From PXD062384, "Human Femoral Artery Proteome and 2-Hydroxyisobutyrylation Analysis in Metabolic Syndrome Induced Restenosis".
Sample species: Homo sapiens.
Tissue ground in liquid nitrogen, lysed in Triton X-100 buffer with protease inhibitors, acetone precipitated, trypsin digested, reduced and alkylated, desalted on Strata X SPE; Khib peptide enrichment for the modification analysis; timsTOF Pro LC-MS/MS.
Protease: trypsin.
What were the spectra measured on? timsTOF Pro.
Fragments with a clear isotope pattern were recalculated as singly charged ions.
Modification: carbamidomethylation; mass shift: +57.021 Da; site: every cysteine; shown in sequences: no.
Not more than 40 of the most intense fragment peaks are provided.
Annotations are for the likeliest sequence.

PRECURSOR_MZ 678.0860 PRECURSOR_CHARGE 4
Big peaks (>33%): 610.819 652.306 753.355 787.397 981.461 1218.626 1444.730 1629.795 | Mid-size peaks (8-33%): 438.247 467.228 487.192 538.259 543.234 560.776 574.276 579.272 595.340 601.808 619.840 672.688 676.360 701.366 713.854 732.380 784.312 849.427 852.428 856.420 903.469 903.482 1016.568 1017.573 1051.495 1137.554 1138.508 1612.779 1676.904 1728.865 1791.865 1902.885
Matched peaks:
ion	m/z
y3	467.23
y10-NH3++	560.78
y5	652.31
b6	676.36
b13-H2O++	713.85
y6	753.36
y7	852.43
b16-NH3++	856.42
b8	903.48
y8	981.46
b9	1016.57
y10	1137.55
b11	1218.63
b13	1444.73
b15-NH3	1612.78
b15	1629.80
b16	1728.87
y17-NH3	1902.89
Candidate peptides:
- HRQ[+0.9840]GPVNLLSDPEQGVEVTGQYER - low
- HR[+0.9840]QGPVNLLSDPEQGVEVTGQYER - very low
- HRQGPVN[+0.9840]LLSDPEQGVEVTGQYER - very low
Protein match: Inter-alpha-trypsin inhibitor heavy chain H4 (ITIH4, Q14624)
Protein positions: 752-775
Taxon: Homo sapiens
Neutral mass: 2708.315 Da